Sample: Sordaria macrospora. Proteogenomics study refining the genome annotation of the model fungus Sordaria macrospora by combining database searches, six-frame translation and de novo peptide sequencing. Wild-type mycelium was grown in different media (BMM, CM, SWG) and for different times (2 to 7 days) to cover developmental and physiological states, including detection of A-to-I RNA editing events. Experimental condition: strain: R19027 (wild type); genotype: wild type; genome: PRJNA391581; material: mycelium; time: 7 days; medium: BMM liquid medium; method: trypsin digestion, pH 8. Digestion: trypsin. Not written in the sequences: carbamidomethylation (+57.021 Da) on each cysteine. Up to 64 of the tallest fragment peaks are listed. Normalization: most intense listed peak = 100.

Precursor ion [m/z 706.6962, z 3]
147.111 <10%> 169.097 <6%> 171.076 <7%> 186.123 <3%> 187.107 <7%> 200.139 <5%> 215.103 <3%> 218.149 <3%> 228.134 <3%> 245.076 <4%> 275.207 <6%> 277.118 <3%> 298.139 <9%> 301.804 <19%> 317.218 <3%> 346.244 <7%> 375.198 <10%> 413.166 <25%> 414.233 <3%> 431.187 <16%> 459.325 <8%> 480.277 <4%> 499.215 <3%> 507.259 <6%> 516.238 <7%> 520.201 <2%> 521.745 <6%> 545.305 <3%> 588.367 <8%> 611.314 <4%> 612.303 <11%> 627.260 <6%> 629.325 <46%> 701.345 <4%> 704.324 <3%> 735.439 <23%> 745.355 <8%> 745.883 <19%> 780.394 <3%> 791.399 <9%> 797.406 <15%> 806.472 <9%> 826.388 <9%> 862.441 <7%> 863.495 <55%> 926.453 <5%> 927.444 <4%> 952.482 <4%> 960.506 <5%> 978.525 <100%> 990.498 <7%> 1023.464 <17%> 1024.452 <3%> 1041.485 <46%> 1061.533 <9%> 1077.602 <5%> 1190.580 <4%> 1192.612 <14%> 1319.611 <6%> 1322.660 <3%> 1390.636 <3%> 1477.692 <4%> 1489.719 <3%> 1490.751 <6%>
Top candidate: NTGKDIPAEDVDGAFELAKK 0.99
PTMs: none
Monoisotopic mass: 2117.0641 Da
Source protein: Fe2OG dioxygenase domain-containing protein (SMACR_04050, A0A8S8ZRS4)
Position in protein: 40-59
Taxon: Sordaria macrospora
Measured neutral mass: 2117.067 Da
Residues whose order the peaks leave open: N1-D5, P7-A8
Annotated peaks: 147.111 y1, 169.097 int PA, 186.123 int GK, 187.107 int DV-CO, 200.139 int AK, 215.103 int DV, 245.076 int ED, 275.207 y2, 277.118 int FE, 298.139 int PAE, 346.244 y3, 413.166 int PAED, 414.233 int GKDI, 459.325 y4, 499.215 b5-NH3, 516.238 b5, 588.367 y5, 611.314 b6-H2O, 612.303 b6-NH3, 627.260 int PAEDVD, 629.325 b6, 735.439 y6, 780.394 b8-NH3, 797.406 b8, 806.472 y7, 863.495 y8, 926.453 b9, 960.506 y9-H2O, 978.525 y9, 1023.464 b10-H2O, 1024.452 b10-NH3, 1041.485 b10, 1077.602 y10, 1192.612 y11